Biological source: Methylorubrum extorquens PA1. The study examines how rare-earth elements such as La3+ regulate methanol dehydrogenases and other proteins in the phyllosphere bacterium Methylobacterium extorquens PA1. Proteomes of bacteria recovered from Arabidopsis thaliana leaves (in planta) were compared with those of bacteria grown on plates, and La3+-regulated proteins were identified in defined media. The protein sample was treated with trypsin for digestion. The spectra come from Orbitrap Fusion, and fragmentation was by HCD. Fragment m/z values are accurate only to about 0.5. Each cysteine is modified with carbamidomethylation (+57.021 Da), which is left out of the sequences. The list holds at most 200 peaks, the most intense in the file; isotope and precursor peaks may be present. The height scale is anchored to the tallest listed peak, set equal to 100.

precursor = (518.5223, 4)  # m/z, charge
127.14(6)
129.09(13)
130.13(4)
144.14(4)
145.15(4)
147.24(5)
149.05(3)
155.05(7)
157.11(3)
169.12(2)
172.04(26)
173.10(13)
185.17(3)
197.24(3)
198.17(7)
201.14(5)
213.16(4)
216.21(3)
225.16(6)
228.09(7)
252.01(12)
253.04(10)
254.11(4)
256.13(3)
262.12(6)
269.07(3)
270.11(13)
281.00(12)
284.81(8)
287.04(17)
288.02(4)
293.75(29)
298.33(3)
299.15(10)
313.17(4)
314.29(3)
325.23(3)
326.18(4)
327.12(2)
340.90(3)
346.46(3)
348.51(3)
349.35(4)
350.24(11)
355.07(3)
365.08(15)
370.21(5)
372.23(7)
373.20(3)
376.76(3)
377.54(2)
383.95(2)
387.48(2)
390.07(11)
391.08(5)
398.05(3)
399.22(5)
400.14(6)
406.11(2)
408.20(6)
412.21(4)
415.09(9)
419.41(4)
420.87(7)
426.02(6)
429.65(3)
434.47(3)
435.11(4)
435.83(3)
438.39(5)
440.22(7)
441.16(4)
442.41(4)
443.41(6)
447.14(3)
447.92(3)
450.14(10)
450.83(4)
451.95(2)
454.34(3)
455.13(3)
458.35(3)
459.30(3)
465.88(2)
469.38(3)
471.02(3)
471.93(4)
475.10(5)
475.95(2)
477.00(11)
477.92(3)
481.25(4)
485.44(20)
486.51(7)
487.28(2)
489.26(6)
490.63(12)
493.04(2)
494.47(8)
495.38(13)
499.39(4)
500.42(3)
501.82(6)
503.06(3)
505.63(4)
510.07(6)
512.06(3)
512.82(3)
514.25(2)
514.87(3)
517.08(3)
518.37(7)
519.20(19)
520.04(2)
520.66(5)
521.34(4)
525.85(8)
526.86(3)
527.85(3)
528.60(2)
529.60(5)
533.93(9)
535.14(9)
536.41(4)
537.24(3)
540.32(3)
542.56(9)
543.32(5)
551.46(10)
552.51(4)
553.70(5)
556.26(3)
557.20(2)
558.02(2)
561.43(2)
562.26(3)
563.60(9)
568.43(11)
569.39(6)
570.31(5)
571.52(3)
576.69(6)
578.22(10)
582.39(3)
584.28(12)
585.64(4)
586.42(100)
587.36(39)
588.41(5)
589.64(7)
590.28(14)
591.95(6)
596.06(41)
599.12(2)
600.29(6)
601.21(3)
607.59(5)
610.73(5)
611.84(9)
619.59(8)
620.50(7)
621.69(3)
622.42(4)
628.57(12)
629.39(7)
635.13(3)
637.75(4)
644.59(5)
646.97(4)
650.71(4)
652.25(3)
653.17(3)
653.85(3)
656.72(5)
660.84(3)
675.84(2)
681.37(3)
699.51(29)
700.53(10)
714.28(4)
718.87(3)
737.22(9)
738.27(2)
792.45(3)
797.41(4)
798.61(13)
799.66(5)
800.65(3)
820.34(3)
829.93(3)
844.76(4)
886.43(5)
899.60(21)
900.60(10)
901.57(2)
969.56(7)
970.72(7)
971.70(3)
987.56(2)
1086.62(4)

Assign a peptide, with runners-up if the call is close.
NGDPSKGETNTATVLPVKDK
Confidence: near certain, 99%

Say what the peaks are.
147.24 y1, 172.04 b2, 270.11 b3-NH3, 287.04 b3, 293.75 y5++, 350.24 y6++, 551.46 b11++, 563.60 y16+++, 568.43 y5-H2O, 586.42 y5, 587.36 y5 isotope, 596.06 y17+++, 699.51 y6, 700.53 y6 isotope, 737.22 y14++, 798.61 y7, 799.66 y7 isotope, 886.43 b9, 899.60 y8, 900.60 y8 isotope